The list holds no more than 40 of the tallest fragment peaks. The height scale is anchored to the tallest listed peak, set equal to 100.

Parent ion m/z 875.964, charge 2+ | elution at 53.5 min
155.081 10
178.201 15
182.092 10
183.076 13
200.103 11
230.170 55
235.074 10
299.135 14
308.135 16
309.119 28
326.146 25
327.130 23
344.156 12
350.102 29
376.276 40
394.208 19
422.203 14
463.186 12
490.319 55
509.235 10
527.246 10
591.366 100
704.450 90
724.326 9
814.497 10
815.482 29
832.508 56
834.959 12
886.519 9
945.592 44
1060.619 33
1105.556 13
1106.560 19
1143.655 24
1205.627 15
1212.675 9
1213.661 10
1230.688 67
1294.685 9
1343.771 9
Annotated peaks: 376.276 -> y1 +K(tmt), 490.319 -> y2 +N, 591.366 -> y3 +T, 704.450 -> y4 +L, 832.508 -> y5 +Q, 945.592 -> y6 +L, 1060.619 -> y7 +D, 1294.685 -> y9 +SM(ox), 200.103 -> b2 +QA, 344.156 -> b4 +GS, 814.497 -> y5-H2O, 815.482 -> y5-NH3, 1143.655 -> y8-CH4SO, 1230.688 -> y9-CH4SO, 1343.771 -> y10-CH4SO, 182.092 -> b2-H2O, 183.076 -> b2-NH3, 326.146 -> b4-H2O, 327.130 -> b4-NH3, 527.246 -> b6-NH3, 235.074 -> int(SM(ox)), 350.102 -> int(SM(ox)D), 463.186 -> int(ISM(ox)D), 230.170 -> whole tag
Peptide call: QAGSISM(ox)DLQLTNK(tmt)
Estimated confidence: 0.99
Competing matches: none
Modifications: oxidation on M7 and a TMT 6/10/11-plex tag on K14
Formula: C70[13C]4H128N19[15N]O26S
Theoretical neutral mass: 1749.9134 Da
Intensity explained: 78%
Bonds covered: 10 of 13
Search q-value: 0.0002
Protein: AP-1 complex subunit beta-1 (Ap1b1, O35643)
Location: 738-751
Protein's organism: Mus musculus
Neutral mass: 1749.913 Da

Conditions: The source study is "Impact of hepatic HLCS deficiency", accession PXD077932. In terms of species, the sample is from Mus musculus. Recorded for this sample: run type: fraction series; material: liver; genotype: Hlcs floxed; time: 24 h fasted; tmt mix: eGFP-injected control and iCre-injected Hlcs liver knockout; fraction: 19. The sample was digested using trypsin. Fragmentation was carried out by HCD, with Orbitrap Fusion Lumos as the instrument.